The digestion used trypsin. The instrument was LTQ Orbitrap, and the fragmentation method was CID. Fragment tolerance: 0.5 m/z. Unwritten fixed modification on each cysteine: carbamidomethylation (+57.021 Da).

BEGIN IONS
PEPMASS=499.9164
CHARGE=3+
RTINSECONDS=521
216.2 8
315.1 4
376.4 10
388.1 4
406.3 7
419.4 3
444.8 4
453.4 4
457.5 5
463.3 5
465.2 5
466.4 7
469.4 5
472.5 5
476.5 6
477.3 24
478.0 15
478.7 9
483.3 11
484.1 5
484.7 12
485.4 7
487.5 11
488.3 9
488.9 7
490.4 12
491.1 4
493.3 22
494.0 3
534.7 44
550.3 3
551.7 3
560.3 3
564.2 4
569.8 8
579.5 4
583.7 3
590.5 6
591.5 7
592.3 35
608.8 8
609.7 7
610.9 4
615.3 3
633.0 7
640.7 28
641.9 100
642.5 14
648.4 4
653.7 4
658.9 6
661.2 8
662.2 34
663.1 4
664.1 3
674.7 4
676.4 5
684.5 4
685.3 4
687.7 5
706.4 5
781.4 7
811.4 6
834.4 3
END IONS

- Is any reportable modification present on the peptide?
  No reportable modification.

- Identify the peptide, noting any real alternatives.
  SKVDDAAYNKQMK [confident, 99%]

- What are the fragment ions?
  216.2 = b2+, 315.1 = b3+, 477.3 = y8++, 534.7 = y9++, 592.3 = y10++, 641.9 = y11++, 648.4 = y5+, 811.4 = y6+